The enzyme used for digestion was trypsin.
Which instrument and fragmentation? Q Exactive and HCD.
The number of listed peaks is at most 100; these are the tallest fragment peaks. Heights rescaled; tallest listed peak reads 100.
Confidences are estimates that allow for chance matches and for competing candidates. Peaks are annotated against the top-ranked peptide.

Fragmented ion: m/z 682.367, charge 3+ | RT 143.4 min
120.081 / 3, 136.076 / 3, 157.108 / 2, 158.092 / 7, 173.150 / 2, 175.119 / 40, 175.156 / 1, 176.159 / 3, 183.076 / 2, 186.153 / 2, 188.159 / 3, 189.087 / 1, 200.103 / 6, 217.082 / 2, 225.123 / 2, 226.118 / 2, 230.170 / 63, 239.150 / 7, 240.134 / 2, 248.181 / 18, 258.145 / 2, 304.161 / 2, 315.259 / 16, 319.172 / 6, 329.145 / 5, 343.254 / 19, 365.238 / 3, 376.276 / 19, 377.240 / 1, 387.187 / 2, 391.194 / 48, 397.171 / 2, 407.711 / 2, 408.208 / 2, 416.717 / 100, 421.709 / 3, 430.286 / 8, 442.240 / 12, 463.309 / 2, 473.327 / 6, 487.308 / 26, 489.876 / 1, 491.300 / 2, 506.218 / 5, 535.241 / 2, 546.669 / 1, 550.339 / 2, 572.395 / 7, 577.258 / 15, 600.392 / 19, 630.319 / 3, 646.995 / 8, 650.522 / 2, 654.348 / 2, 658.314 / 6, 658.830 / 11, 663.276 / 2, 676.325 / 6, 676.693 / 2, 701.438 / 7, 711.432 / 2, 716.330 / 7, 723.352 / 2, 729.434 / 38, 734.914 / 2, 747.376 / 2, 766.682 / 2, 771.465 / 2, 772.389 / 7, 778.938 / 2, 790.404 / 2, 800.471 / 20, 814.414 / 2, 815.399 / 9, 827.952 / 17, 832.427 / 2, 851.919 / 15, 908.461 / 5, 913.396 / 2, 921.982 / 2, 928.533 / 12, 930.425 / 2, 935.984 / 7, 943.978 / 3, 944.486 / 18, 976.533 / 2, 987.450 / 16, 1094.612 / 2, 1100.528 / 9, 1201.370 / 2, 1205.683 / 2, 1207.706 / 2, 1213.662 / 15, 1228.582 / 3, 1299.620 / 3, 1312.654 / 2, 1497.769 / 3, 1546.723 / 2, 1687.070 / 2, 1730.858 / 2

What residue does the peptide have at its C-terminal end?
The residue is arginine (R).

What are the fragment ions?
m/z 416.72: y7^2
m/z 230.17: whole tag
m/z 391.19: y3
m/z 175.12: y1
m/z 729.43: b5
m/z 487.31: b3
m/z 800.47: b6
m/z 343.25: b1
m/z 600.39: b4
m/z 827.95: b14^2
m/z 987.45: y9-17
m/z 315.26: a1
m/z 1213.66: b10
m/z 851.92: y16^2
m/z 577.26: y5
m/z 442.24: int. DVRA
m/z 928.53: b7
m/z 658.83: y12^2
m/z 1100.53: y10-17
m/z 815.40: y7-17
m/z 430.29: b2
m/z 572.40: a4
m/z 158.09: y1-17
m/z 701.44: a5
m/z 935.98: b16^2
m/z 716.33: y6-17
m/z 200.10: int. AQ
m/z 506.22: y4
m/z 329.15: int. EAQ
m/z 1299.62: y12-17
m/z 1228.58: y11-17
m/z 832.43: y7
m/z 258.15: int. SGI
m/z 407.71: y7-18^2
m/z 217.08: int. SE
m/z 814.41: y7-18
m/z 676.69: p-17^3
m/z 240.13: int. SGI-18
m/z 304.16: y2
m/z 157.11: y1-18
m/z 723.35: y13^2
m/z 930.43: y8-17
m/z 387.19: int. SGIE
m/z 734.91: b12^2
m/z 408.21: y7-17^2
m/z 189.09: int. SE-28

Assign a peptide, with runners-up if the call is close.
[+229.1629]-ISGIEAQLGDVRADSER, 0.99

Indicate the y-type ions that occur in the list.
y1, y2, y3, y4, y5, y7, y12, y13 and y16.

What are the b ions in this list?
b1, b2, b3, b4, b5, b6, b7, b10, b12, b14 and b16.

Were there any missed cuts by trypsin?
1: after R12.

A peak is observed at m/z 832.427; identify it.
The annotation at m/z 832.427 is y7, which stands for the last 7 residues (VRADSER), charge 1+.